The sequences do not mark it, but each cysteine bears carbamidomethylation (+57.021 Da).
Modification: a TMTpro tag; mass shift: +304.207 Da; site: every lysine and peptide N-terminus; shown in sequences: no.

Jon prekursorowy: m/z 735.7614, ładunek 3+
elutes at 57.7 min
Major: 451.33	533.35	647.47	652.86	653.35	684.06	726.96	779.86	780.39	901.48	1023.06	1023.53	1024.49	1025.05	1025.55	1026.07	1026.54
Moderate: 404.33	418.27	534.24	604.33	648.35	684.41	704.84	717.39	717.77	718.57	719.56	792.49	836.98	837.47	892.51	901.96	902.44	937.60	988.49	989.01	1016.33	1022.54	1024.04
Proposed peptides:
1. VEPVGDVVSTRDPVK	probable
Modified residues: only the fixed ones
Molecular formula: C85[13C]14H167N21[15N]4O30
Theoretical neutral mass: 2204.2662 Da
Mass error: -1.7 ppm
Interpreted peaks: 652.86 -> y_9 2+, 647.47 -> y_3, 779.86 -> b_12 2+, 451.33 -> y_1, 533.35 -> b_2, 836.98 -> y_13 2+, 404.33 -> b_1, 901.96 -> y_14 2+, 648.35 -> y_3 M+1, 534.24 -> b_2 M+1, 892.51 -> y_14-H2O 2+

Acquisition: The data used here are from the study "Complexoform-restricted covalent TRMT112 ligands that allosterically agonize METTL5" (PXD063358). Species of origin: Homo sapiens. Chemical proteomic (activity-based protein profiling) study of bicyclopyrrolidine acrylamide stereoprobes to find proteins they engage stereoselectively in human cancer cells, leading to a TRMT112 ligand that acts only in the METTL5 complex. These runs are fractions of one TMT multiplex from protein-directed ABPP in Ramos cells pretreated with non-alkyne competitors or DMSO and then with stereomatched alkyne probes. Ramos cells treated with competitors (50 µM, 3 h) then alkyne probes (10 µM, 1 h); lysate click-conjugated to biotin-azide, streptavidin-enriched, on-bead trypsin digest, TMT labelled, fractionated; C18 nanoLC, Orbitrap MS3-based TMT quantification. Enzymatic digestion was performed using trypsin. Frag. method: CID. Low-resolution MS/MS; allow 0.5 m/z on fragment masses.